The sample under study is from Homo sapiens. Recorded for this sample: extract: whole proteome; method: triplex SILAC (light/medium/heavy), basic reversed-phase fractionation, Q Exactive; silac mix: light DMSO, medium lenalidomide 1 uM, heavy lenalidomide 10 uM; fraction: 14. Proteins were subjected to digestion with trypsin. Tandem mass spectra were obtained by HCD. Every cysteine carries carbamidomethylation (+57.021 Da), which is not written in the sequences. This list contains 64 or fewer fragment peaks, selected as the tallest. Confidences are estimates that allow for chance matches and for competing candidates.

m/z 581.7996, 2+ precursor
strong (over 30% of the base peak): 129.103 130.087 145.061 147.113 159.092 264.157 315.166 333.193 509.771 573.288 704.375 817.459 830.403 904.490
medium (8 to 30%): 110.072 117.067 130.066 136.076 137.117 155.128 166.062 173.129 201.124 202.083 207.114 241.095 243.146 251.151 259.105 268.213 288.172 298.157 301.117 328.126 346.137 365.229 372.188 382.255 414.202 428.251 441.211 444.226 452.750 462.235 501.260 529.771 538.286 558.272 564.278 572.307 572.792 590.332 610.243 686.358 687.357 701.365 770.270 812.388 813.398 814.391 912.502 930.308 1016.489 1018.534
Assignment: SGNSLNKEWK
P(correct): 0.99
Alternative assignments: -
Mods: none
Molecular formula: C50H79N15O17
Mass error: +5.9 ppm
Intensity explained: 73%
Protein: Arf-GAP with GTPase, ANK repeat and PH domain-containing protein 2 (AGAP2, Q99490)
Organism: Homo sapiens
Stretches of unproven order: none
Assignments: 147.113 -> y1, 333.193 -> y2, 462.235 -> y3, 590.332 -> y4, 704.375 -> y5, 817.459 -> y6, 904.490 -> y7, 452.750 -> y7^2+, 1018.534 -> y8, 509.771 -> y8^2+, 538.286 -> y9^2+, 145.061 -> b2, 259.105 -> b3, 346.137 -> b4, 701.365 -> b7, 830.403 -> b8, 1016.489 -> b9, 129.103 -> y1-18, 130.087 -> y1-17, 444.226 -> y3-18, 686.358 -> y5-18, 501.260 -> y8-17^2+, 529.771 -> y9-17^2+, 241.095 -> b3-18, 328.126 -> b4-18, 441.211 -> b5-18, 812.388 -> b8-18, 117.067 -> a2, 572.792 -> precursor-18^2+, 573.288 -> precursor-17^2+, 173.129 -> internal SL-28, 201.124 -> internal SL, 202.083 -> internal NS, 243.146 -> internal NK, 315.166 -> internal NSL, 372.188 -> internal NKE, 558.272 -> internal NKEW, 159.092 -> imm W